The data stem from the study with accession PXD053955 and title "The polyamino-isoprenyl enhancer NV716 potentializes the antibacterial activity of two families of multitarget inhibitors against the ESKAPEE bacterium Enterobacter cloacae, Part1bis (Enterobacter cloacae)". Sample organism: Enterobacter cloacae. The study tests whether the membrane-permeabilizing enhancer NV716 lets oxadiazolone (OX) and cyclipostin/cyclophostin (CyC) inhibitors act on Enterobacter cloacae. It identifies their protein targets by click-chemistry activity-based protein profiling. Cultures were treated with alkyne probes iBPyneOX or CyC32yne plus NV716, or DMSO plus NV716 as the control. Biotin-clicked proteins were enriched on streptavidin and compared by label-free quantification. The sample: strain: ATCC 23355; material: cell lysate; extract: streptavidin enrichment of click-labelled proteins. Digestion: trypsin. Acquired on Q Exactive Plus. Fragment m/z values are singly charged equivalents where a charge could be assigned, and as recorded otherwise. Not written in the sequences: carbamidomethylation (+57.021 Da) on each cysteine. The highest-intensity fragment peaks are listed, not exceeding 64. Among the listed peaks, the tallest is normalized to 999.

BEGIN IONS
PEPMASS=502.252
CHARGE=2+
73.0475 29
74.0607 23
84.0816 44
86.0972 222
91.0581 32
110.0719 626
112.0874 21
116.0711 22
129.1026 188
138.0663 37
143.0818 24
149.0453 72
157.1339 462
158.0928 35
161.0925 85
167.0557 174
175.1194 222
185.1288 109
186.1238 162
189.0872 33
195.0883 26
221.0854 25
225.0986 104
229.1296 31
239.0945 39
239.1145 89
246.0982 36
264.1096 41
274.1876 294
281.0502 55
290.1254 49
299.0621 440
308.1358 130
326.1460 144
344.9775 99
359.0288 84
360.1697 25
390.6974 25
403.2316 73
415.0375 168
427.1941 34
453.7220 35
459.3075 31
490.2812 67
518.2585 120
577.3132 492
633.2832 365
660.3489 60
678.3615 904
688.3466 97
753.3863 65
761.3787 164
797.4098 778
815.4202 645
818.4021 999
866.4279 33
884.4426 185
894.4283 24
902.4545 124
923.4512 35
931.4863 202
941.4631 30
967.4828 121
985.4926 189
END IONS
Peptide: TSHTSIMAR
Reliability: 0.99
Next best: nothing close
Modifications: none | Chemical formula: C40H70N14O14S | Calculated monoisotopic mass: 1002.4917 Da | Cleavages seen: 6 of 8 | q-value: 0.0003 | Observed mass: 1002.489 Da | Residues whose order the peaks leave open: I6-A8
Identified fragments: 175.12: y1, 490.28: y4, 577.31: y5, 678.36: y6, 815.42: y7, 902.45: y8, 189.09: b2, 326.15: b3, 427.19: b4, 158.09: y1-NH3, 229.13: y2-NH3, 360.17: y3-NH3, 660.35: y6-H2O, 797.41: y7-H2O, 884.44: y8-H2O, 308.14: b3-H2O, 74.06: a1, 161.09: a2, 225.10: int. SH, 239.11: int. HT, 86.10: immonium L/I, 110.07: immonium H, 112.09: immonium R-NH3